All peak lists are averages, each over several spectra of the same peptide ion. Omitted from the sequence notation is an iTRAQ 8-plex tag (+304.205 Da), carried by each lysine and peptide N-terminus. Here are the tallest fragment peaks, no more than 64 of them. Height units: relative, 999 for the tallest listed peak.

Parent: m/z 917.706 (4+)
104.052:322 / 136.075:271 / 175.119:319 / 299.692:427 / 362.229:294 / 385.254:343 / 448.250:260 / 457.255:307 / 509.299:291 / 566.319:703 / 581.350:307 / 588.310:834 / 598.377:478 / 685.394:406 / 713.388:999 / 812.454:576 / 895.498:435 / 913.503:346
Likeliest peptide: GFGFVTMSSVSEVEAAAQQFN(deam)GYELDGRPLR
Reliability: 80%
Peak assignments: {"104.05": "imm. M", "136.08": "imm. Y", "175.12": "y1", "299.69": "y5++", "362.23": "b1", "385.25": "y3", "509.30": "b2", "566.32": "b3", "581.35": "y5-NH3", "588.31": "y10++", "598.38": "y5", "685.39": "a4", "713.39": "b4", "812.45": "b5", "895.50": "b6-H2O", "913.50": "b6"}

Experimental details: The sample originates from Arabidopsis thaliana. Fragmentation mode: HCD.